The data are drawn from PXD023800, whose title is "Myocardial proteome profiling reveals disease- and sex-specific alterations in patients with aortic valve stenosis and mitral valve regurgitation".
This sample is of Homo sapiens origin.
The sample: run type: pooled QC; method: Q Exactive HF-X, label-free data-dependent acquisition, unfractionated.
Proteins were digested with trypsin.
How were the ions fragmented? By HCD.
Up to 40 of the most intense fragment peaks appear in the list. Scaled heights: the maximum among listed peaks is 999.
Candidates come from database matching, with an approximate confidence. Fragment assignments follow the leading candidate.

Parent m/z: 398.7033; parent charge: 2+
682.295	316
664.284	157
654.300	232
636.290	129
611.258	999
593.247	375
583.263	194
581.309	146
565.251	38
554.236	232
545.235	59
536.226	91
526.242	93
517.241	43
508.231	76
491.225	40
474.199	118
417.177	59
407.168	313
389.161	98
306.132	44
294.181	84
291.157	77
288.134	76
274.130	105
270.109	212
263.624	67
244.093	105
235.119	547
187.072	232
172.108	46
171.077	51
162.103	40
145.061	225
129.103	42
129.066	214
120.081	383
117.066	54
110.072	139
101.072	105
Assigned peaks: 294.181 y(2), 581.309 y(4), 291.157 y(4) 2+, 145.061 b(2), 129.103 y(1)-H2O, 117.066 a(2), 120.081 immonium F
Candidate: SGAPW[Trp->Kynurenin]FK (less likely)